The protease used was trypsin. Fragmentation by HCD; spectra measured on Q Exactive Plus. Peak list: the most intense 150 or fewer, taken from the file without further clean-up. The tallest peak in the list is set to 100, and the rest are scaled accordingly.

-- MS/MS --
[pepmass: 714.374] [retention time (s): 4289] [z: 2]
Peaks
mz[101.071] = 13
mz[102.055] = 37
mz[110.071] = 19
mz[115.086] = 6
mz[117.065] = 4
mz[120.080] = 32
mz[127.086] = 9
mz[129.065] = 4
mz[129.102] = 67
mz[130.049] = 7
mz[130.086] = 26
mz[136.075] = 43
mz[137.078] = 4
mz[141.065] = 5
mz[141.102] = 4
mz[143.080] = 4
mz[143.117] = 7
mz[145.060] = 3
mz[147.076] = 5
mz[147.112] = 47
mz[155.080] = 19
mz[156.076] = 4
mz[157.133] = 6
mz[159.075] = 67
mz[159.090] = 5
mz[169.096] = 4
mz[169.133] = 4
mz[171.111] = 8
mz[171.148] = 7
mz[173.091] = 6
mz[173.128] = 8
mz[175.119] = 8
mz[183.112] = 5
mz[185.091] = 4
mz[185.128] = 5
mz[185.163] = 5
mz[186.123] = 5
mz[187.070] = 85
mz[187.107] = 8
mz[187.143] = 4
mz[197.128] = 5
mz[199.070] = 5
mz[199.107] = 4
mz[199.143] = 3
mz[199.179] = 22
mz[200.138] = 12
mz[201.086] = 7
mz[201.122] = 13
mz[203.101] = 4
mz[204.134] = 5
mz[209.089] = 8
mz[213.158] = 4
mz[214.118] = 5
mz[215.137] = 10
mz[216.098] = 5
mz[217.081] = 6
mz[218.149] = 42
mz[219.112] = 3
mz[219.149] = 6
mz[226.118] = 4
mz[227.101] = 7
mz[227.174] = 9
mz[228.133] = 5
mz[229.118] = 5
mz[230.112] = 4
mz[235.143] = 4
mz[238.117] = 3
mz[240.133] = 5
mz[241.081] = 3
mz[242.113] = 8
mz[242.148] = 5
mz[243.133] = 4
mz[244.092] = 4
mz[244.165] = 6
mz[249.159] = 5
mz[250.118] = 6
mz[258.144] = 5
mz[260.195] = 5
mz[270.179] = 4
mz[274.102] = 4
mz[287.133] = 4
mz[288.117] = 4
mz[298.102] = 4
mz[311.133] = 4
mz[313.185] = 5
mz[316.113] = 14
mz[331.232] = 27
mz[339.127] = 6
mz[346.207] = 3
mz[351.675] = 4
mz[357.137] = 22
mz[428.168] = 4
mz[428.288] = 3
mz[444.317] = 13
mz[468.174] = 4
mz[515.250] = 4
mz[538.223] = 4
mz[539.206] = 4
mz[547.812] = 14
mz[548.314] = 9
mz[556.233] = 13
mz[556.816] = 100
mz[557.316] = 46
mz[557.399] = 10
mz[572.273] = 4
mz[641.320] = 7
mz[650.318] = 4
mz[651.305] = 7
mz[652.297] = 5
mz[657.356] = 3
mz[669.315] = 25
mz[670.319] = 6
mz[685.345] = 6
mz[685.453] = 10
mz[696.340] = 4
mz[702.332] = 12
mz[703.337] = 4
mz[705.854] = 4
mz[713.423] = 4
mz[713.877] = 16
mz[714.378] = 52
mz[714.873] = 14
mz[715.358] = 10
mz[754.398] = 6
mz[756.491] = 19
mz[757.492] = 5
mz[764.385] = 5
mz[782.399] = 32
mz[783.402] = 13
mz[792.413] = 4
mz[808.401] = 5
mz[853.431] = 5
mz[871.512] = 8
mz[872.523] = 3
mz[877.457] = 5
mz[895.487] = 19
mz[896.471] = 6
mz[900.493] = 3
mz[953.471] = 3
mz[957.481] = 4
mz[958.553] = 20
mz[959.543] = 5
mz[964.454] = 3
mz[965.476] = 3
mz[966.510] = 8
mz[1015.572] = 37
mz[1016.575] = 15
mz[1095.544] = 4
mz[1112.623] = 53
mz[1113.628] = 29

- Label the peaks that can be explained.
  y1 +K 147.11, y2 +A 218.15, y3 +I 331.23, y4 +I 444.32, y5 +L 557.40, y6 +Q 685.45, y7 +A 756.49, y8 +D 871.51, y9 +S 958.55, y10 +G 1015.57, y11 +P 1112.62, y11^2 556.82, b2 +DA 187.07, b3 +E 316.11, y1-H2O 129.10, y1-NH3 130.09, y2-H2O 200.14, y2-NH3 201.12, y11-H2O^2 547.81, b3-H2O 298.10, b6-H2O 539.21, a2 159.08, a3 288.12, prec-NH3^2 705.85, internal GS-CO 117.07, internal PG-CO 127.09, internal GS 145.06, internal PG 155.08, internal IA-CO 157.13, internal AE-CO 173.09, internal IA 185.13, internal EP-CO 199.11, internal LI-CO 199.18, internal AE 201.09, internal EP-H2O 209.09, internal EP 227.10, internal LI 227.17, internal PGS 242.11, internal QL 242.15, internal SDA 274.10, internal AQL 313.19, internal PGSD 357.14, internal PGSDAQ 556.23, immonium Q 101.07, immonium E 102.06, y2+i 219.15, y11-H2O^2+i 548.31, y11^2+i 557.32, y7+i 757.49, y8+i 872.52, y10+i 1016.58, y11+i 1113.63

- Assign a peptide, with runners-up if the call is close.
  DAEPGSDAQLIIAK [firm]